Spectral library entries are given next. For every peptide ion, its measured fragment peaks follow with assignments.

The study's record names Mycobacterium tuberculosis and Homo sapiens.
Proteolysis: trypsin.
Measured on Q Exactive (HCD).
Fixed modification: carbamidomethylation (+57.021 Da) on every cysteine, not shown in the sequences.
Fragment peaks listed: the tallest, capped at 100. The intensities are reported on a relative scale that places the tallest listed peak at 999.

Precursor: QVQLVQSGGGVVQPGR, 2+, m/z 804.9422
101.071 = 50 a(1)
112.086 = 31 Imm-R-NH3
117.160 = 23
120.081 = 31
120.620 = 23
125.626 = 42
125.635 = 50
129.103 = 29
129.256 = 23
133.085 = 44
139.075 = 23
155.070 = 31
159.091 = 117
175.118 = 133 y(1)
177.112 = 28
209.027 = 23
211.107 = 26 b(2)-NH3
230.111 = 26
312.161 = 28 y(3)-NH3
312.354 = 29
329.192 = 364 y(3)
339.165 = 622 b(3)-NH3
397.952 = 25
424.252 = 108 internal VVQP
429.217 = 46
431.204 = 108
441.196 = 44
451.739 = 47
452.250 = 305 b(4)-NH3
457.249 = 131 y(4)
462.046 = 34
472.222 = 39
502.472 = 37
502.540 = 78
506.535 = 49
506.595 = 46
506.657 = 43
549.326 = 27
551.311 = 113 b(5)-NH3
556.314 = 44 y(5)
699.355 = 50
725.370 = 46
733.394 = 43
743.383 = 320
761.392 = 999
769.424 = 91 y(8)
801.905 = 31
826.448 = 103 y(9)
913.477 = 183 y(10)
1024.518 = 43 y(11)-NH3
1041.539 = 195 y(11)
1141.579 = 43
1440.721 = 36
Probability correct: 99%